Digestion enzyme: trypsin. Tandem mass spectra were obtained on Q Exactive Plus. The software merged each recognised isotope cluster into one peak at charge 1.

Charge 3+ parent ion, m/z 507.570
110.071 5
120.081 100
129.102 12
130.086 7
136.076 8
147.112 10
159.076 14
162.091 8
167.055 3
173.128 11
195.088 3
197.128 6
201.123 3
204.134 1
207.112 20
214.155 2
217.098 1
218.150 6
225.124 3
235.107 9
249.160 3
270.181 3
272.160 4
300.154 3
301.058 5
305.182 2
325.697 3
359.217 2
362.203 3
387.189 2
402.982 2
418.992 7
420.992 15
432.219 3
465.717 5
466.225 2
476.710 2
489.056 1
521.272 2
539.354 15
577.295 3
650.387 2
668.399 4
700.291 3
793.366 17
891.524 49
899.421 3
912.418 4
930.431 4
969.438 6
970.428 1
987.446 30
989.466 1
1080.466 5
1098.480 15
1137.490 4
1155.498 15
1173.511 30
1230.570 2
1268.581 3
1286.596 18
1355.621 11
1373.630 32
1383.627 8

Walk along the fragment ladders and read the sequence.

Precursor neutral mass is 1519.688 Da (m/z 507.570, charge state 3+).

y ladder, read from the C-terminal end, beginning with water plus a proton (19.018):
y1 147.112: +128.094 = K
y2 218.150: +71.038 = A
y3 305.182: +87.032 = S
y4 362.203: +57.021 = G
y6 577.295: +215.092 = a gap, perhaps N + T, or Q + S
y8 793.366: +216.071 = a gap, perhaps D + T, or E + S
y9 930.431: +137.065 = H
y10 987.446: +57.015 = G
y11 1173.511: +186.065 = E(+57.02)
y12 1286.596: +113.085 = L/I
y13 1373.630: +87.034 = S
What remains between the final y ion and the whole peptide (MH+)? 147.07 = F

From these steps alone: FSLE(cam)GH{216.071}{215.092}GSAK. Leu and Ile weigh the same, so both are written L.

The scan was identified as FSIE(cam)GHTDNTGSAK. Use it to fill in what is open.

TD weighs 216.075, for the gap of 216.071.
NT weighs 215.091, for the gap of 215.092.
Calculated mass 1519.690 Da; observed 1519.688 Da.

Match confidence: very likely
Peaks accounted for:
immonium H: 110.071
immonium F: 120.081
y1-H2O: 129.102
y1-NH3: 130.086
y1: 147.112
internal-TG: 159.076
internal-GH: 195.088
y2-NH3: 201.123
a2: 207.112
b2-H2O: 217.098
y2: 218.150
b2: 235.107
internal-IE(cam)-CO: 272.160
internal-IE(cam): 300.154
y3: 305.182
y4: 362.203
internal-SIE(cam): 387.189
y9(2+): 465.717
y6: 577.295
y8: 793.366
y9-H2O: 912.418
y9: 930.431
y10-H2O: 969.438
y10-NH3: 970.428
y10: 987.446
y11-H2O: 1155.498
y11: 1173.511
y12-H2O: 1268.581
y12: 1286.596
y13-H2O: 1355.621
y13: 1373.630